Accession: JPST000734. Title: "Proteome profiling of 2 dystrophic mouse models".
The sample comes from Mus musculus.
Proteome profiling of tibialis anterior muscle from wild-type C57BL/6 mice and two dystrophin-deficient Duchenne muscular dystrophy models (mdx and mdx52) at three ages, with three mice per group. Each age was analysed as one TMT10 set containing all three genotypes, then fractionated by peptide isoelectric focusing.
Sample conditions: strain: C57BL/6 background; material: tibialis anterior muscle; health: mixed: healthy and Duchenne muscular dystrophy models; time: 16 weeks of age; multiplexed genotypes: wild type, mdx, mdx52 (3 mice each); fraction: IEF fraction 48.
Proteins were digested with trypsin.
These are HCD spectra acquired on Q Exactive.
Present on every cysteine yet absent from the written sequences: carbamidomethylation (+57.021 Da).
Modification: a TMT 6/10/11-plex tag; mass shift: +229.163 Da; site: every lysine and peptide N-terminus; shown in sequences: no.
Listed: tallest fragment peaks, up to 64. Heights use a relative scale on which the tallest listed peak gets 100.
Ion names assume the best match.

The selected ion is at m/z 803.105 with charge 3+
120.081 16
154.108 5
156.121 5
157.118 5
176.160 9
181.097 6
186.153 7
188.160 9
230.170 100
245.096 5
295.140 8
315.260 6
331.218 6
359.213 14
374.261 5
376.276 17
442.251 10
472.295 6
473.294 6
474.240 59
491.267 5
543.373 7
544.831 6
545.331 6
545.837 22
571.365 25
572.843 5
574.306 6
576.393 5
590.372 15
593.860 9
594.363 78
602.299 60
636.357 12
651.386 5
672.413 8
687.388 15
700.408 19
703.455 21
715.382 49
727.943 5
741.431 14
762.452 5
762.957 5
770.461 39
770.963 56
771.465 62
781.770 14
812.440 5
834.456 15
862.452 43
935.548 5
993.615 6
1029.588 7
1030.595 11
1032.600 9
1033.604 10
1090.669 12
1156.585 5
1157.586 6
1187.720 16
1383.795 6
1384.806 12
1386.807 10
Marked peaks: 230.170 intact tag, 594.363 y6^2, 602.299 b3, 474.240 b2, 715.382 b4, 862.452 b5, 545.837 y5^2, 376.276 y1, 120.081 F immonium, 1187.720 y6, 687.388 a4, 834.456 a5, 359.213 b1, 781.770 precursor-CH4SO^3, 636.357 y3, 1384.806 y8-CH4SO, 1090.669 y5, 473.294 y2, 1157.586 b8-CH4SO iso1, 574.306 a3, 331.218 a1, 993.615 y4, 1156.585 b8-CH4SO, 651.386 y7^2, 245.096 int PM(+15.99)
Suggested sequence: EDQIFPM(+15.99)NPPKYD(-18.01)K
Assignment confidence: moderate, 75%
Lower-ranked matches: EDQIFP(+15.99)MNPPKYD(-18.01)K - very weak, 15%
Protein match: Myosin-2 (Myh2, G3UW82); Position in protein: 74-87; Protein's organism: Mus musculus